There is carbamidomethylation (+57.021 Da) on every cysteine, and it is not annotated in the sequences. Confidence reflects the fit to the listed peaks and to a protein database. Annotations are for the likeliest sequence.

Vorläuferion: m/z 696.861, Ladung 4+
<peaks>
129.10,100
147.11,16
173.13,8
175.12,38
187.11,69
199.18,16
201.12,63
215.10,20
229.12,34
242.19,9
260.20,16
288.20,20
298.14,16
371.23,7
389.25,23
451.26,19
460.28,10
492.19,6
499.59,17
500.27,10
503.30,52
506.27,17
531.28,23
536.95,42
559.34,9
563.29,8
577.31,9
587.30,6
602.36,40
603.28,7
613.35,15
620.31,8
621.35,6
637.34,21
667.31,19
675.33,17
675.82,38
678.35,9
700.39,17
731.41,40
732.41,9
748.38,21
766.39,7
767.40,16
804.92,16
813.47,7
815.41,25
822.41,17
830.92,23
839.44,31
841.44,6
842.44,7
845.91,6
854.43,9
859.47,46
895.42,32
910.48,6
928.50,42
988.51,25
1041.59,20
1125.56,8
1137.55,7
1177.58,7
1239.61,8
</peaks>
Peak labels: {"175.12": "y1", "288.20": "y2", "389.25": "y3", "503.30": "y4", "602.36": "y5", "731.41": "y6", "859.47": "y7", "988.51": "y8", "1125.56": "y9", "563.29": "y9++", "1239.61": "y10", "620.31": "y10++", "748.38": "y12++", "804.92": "y13++", "536.95": "y13+++", "371.23": "y3-H2O", "841.44": "y7-H2O", "842.44": "y7-NH3", "675.33": "y11-H2O++", "675.82": "y11-NH3++", "839.44": "y14-H2O++", "700.39": "b12-H2O++", "500.27": "int(LKEE)"}
Assignment: M(+15.99)ESLKEELLSLKQNHEQEVNTLR (confidence 99%)
Calculated monoisotopic mass: 2783.4124 Da; Bonds covered: 12 of 22; Order not shown by the fragments: M1-S10, K12-Q13

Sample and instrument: Source organism: Homo sapiens. The fragmentation method was HCD.